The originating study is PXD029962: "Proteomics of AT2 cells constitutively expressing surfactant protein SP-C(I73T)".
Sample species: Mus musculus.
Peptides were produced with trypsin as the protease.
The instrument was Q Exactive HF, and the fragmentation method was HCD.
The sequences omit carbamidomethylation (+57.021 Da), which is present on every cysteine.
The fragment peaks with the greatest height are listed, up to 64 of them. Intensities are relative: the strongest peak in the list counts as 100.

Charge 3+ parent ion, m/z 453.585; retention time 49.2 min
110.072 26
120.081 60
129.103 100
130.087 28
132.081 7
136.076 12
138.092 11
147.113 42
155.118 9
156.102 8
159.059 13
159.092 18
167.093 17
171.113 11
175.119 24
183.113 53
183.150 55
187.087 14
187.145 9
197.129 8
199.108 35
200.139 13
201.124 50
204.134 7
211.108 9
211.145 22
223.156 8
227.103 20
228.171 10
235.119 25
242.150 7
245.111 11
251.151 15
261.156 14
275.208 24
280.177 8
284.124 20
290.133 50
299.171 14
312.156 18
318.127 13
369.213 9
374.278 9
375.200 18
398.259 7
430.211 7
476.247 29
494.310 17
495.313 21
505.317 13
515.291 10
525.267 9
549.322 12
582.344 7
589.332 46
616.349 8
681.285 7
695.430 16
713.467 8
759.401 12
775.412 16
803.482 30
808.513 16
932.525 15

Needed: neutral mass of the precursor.
1357.733 Da, i.e. (m/z − 1.00728) × 3.

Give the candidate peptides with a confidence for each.
EVTPEGLQMVKK 0.99

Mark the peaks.
129.10: y1-H2O
130.09: y1-NH3
147.11: y1
201.12: a2
211.11: b2-H2O
275.21: y2
284.12: int(PEG)
299.17: int(GLQ)
312.16: b3-H2O
374.28: y3
430.21: int(GLQM)
505.32: y4
515.29: y9^2
525.27: int(PEGLQ)
616.35: y5-NH3
803.48: y7
932.53: y8

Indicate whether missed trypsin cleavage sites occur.
Yes; the enzyme missed 1, after K11.

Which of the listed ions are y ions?
y1, y2, y3, y4, y7, y8 and y9.

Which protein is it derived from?
Bifunctional phosphoribosylaminoimidazole carboxylase/phosphoribosylaminoimidazole succinocarboxamide synthetase (Paics, Q9DCL9), residues 236 to 247.